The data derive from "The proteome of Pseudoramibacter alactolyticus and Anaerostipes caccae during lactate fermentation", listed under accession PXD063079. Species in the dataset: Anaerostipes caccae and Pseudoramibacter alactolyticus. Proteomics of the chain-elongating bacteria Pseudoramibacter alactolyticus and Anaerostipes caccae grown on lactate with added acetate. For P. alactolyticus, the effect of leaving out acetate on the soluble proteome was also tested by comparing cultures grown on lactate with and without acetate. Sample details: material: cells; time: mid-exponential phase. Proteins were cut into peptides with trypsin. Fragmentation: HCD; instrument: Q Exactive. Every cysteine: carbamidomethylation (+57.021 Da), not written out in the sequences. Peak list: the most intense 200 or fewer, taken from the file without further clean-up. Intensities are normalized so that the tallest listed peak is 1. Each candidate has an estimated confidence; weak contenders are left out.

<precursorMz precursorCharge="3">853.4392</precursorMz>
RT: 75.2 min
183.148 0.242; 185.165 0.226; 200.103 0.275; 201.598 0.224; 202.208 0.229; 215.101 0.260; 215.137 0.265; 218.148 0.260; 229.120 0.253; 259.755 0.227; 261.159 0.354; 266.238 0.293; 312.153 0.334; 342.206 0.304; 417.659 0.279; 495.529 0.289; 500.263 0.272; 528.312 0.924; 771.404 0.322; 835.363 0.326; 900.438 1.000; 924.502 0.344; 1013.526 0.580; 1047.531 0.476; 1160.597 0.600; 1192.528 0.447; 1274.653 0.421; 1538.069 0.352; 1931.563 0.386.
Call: GIVETIVNEELSNFLEENPNVAK (confidence 90%)
Theoretical neutral mass: 2557.2912 Da | Precursor error: +1.8 ppm | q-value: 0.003 | Observed mass: 2557.296 Da
Peak assignments: 215.137 TI internal, 218.148 y2, 229.120 VE internal, 261.159 FL internal, 500.263 b5, 528.312 y5, 771.404 y7, 900.438 y8, 1013.526 y9, 1160.597 y10, 1274.653 y11